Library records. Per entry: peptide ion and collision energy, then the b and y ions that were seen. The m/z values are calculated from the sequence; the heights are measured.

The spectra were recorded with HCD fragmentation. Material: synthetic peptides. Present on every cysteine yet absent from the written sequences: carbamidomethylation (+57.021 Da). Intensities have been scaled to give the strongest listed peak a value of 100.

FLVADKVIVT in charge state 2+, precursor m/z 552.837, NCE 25
120.066 33 y1
219.134 30 y2
261.160 100 b2
332.218 1 y3
360.228 19 b3
387.231 1 b7^2
422.761 8 y8^2
431.265 4 b4
443.773 12 b8^2
479.303 9 y9^2
493.308 7 b9^2
546.292 4 b5
559.381 2 y5
674.408 19 y6
745.445 58 y7
773.456 29 b7
844.514 98 y8
886.540 71 b8
957.598 6 y9
985.608 31 b9

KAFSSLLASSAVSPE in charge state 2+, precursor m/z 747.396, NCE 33
148.060 2 y1
200.139 1 b2
245.113 100 y2
332.145 22 y3
347.208 1 b3
374.224 1 b7^2
409.742 2 b8^2
431.214 1 y4
434.240 1 b4
453.258 1 b9^2
496.774 1 b10^2
521.272 1 b5
532.293 1 b11^2
625.343 1 b13^2
634.356 2 b6
747.440 4 b7
818.477 3 b8
905.509 2 b9
992.541 2 b10
1063.578 4 b11
1162.647 3 b12
1249.679 3 b13

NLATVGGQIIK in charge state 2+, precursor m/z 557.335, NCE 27
147.113 8 y1
228.134 67 b2
260.197 6 y2
299.171 32 b3
357.729 1 y7^2
373.281 2 y3
400.219 9 b4
408.253 1 y8^2
499.287 5 b5
556.309 2 b6
558.361 8 y5
615.382 51 y6
714.451 31 y7
815.499 72 y8
886.536 100 y9

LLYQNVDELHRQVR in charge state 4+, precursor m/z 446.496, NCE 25
175.119 2 y1
227.175 14 b2
270.168 1 y6^3
274.187 1 y2
279.677 1 y4^2
313.182 1 y7^3
348.207 5 y5^2
351.525 2 y8^3
384.548 4 y9^3
390.239 2 b3
402.246 1 y3
404.749 7 y6^2
422.562 1 y10^3
465.248 2 y11^3
469.270 22 y7^2
518.297 3 b4
519.602 26 y12^3
526.783 100 y8^2
557.297 4 y13^3
576.318 16 y9^2
632.340 12 b5
633.339 67 y10^2
697.368 24 y11^2
778.900 5 y12^2

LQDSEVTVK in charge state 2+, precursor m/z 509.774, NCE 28
147.113 21 y1
242.150 50 b2
246.181 3 y2
347.229 9 y3
357.177 8 b3
446.297 6 y4
453.232 21 y8^2
575.340 5 y5
662.372 14 y6
777.399 100 y7
905.457 15 y8

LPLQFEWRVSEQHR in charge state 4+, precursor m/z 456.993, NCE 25
175.119 19 y1
211.144 39 b2
220.622 5 y3^2
366.525 40 y8^3
458.562 18 y10^3
501.248 15 y11^3
538.943 26 y12^3
549.284 51 y8^2
613.805 24 y9^2
687.339 100 y10^2
693.364 7 b11^2
751.368 80 y11^2
807.910 36 y12^2

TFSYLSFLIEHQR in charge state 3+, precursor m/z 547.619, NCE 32
175.119 30 y1
249.123 49 b2
303.178 26 y2
336.155 13 b3
341.685 4 y5^2
398.227 4 y6^2
440.236 43 y3
471.761 22 y7^2
515.277 49 y8^2
569.279 75 y4
571.819 53 y9^2
653.351 23 y10^2
682.363 100 y5
696.867 51 y11^2
795.447 79 y6
942.516 43 y7
1029.548 95 y8
1142.632 24 y9